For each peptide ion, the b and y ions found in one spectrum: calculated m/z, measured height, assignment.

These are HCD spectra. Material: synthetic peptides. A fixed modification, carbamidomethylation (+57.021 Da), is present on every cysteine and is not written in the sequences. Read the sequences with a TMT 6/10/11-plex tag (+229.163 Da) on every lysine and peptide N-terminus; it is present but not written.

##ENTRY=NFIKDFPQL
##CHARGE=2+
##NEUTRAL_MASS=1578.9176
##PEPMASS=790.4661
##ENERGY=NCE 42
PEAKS
x=132.10; i=1; ann=y1,
x=260.16; i=5; ann=y2,
x=344.21; i=46; ann=b1,
x=357.21; i=14; ann=y3,
x=481.32; i=7; ann=b4(2+),
x=491.28; i=41; ann=b2,
x=504.28; i=2; ann=y4,
x=538.83; i=100; ann=b5(2+),
x=604.37; i=22; ann=b3,
x=612.36; i=10; ann=b6(2+),
x=660.89; i=3; ann=b7(2+),
x=724.92; i=2; ann=b8(2+),
x=961.62; i=2; ann=b4,
x=976.57; i=3; ann=y6,
x=1076.65; i=9; ann=b5

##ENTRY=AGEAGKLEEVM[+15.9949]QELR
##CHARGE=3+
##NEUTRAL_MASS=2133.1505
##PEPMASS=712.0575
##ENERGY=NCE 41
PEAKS
x=175.12; i=71; ann=y1,
x=288.20; i=86; ann=y2,
x=301.21; i=25; ann=b1,
x=358.23; i=10; ann=b2,
x=417.25; i=5; ann=y3,
x=486.80; i=38; ann=b6(2+),
x=487.27; i=41; ann=b3,
x=543.34; i=21; ann=b7(2+),
x=545.30; i=14; ann=y4,
x=558.31; i=18; ann=b4,
x=607.86; i=52; ann=b8(2+),
x=615.33; i=10; ann=b5,
x=672.38; i=100; ann=b9(2+),
x=721.92; i=41; ann=b10(2+),
x=795.43; i=5; ann=b11(2+),
x=859.46; i=3; ann=b12(2+),
x=980.53; i=2; ann=b14(2+),
x=1214.71; i=2; ann=b8

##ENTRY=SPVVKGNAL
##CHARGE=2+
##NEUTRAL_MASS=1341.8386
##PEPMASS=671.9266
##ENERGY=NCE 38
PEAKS
x=317.20; i=100; ann=b1,
x=485.33; i=31; ann=b5(2+),
x=513.32; i=18; ann=b3,
x=513.83; i=15; ann=y8(2+),
x=570.86; i=38; ann=b7(2+),
x=606.38; i=23; ann=b8(2+),
x=612.39; i=18; ann=b4,
x=731.46; i=18; ann=y5,
x=830.53; i=13; ann=y6,
x=929.60; i=3; ann=y7,
x=1026.67; i=38; ann=b6

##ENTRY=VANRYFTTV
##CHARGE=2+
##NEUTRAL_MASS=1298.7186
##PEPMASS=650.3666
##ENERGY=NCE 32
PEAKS
x=118.09; i=9; ann=y1,
x=219.13; i=79; ann=y2,
x=320.18; i=16; ann=y3,
x=329.24; i=75; ann=b1,
x=335.71; i=67; ann=b4(2+),
x=400.28; i=24; ann=b2,
x=417.25; i=22; ann=b5(2+),
x=467.25; i=3; ann=y4,
x=490.78; i=34; ann=b6(2+),
x=514.32; i=13; ann=b3,
x=541.30; i=63; ann=b7(2+),
x=591.83; i=100; ann=b8(2+),
x=670.42; i=8; ann=b4,
x=786.41; i=3; ann=y6,
x=833.48; i=2; ann=b5,
x=900.46; i=9; ann=y7,
x=971.49; i=50; ann=y8,
x=980.55; i=6; ann=b6,
x=1081.60; i=5; ann=b7

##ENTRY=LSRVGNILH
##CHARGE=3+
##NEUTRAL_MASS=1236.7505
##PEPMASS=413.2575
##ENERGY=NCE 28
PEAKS
x=156.08; i=92; ann=y1,
x=269.16; i=6; ann=y2,
x=293.70; i=3; ann=b3(2+),
x=343.25; i=3; ann=b1,
x=382.24; i=1; ann=y3,
x=428.76; i=45; ann=b6(2+),
x=430.29; i=1; ann=b2,
x=485.31; i=77; ann=b7(2+),
x=541.85; i=100; ann=b8(2+),
x=553.31; i=3; ann=y5,
x=652.38; i=1; ann=y6,
x=856.52; i=4; ann=b6,
x=969.60; i=7; ann=b7

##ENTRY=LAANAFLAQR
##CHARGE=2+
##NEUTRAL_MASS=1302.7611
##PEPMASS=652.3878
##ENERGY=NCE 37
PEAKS
x=175.12; i=72; ann=y1,
x=303.18; i=9; ann=y2,
x=343.25; i=65; ann=b1,
x=374.21; i=10; ann=y3,
x=414.29; i=41; ann=b2,
x=485.33; i=21; ann=b3,
x=487.30; i=8; ann=y4,
x=599.37; i=44; ann=b4,
x=634.37; i=13; ann=y5,
x=670.41; i=96; ann=b5,
x=705.40; i=14; ann=y6,
x=817.48; i=88; ann=b6,
x=819.45; i=23; ann=y7,
x=890.48; i=36; ann=y8,
x=930.56; i=40; ann=b7,
x=961.52; i=100; ann=y9,
x=1001.60; i=24; ann=b8

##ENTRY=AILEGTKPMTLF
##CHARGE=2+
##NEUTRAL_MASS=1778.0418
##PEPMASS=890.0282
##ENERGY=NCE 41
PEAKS
x=166.09; i=2; ann=y1,
x=279.17; i=2; ann=y2,
x=301.21; i=100; ann=b1,
x=414.29; i=71; ann=b2,
x=527.38; i=36; ann=b3,
x=586.38; i=31; ann=b7(2+),
x=608.31; i=4; ann=y5,
x=634.90; i=5; ann=b8(2+),
x=656.42; i=34; ann=b4,
x=700.42; i=13; ann=b9(2+),
x=713.44; i=18; ann=b5,
x=750.95; i=8; ann=b10(2+),
x=807.49; i=1; ann=b11(2+),
x=814.49; i=16; ann=b6,
x=965.57; i=6; ann=y6,
x=1123.64; i=5; ann=y8,
x=1171.75; i=1; ann=b7,
x=1252.68; i=2; ann=y9,
x=1365.76; i=3; ann=y10

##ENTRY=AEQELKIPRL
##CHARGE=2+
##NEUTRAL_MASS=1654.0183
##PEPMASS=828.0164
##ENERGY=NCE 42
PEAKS
x=288.20; i=6; ann=y2,
x=301.21; i=87; ann=b1,
x=385.26; i=75; ann=y3,
x=428.30; i=9; ann=y5(2+),
x=430.25; i=72; ann=b2,
x=498.34; i=22; ann=y4,
x=558.31; i=38; ann=b3,
x=579.35; i=100; ann=b6(2+),
x=613.40; i=8; ann=y8(2+),
x=635.89; i=45; ann=b7(2+),
x=684.42; i=6; ann=b8(2+),
x=687.35; i=69; ann=b4,
x=762.47; i=10; ann=b9(2+),
x=800.44; i=49; ann=b5,
x=855.60; i=27; ann=y5,
x=968.68; i=31; ann=y6,
x=1097.72; i=13; ann=y7,
x=1157.69; i=18; ann=b6,
x=1225.78; i=25; ann=y8,
x=1270.78; i=7; ann=b7,
x=1354.83; i=15; ann=y9,
x=1367.83; i=12; ann=b8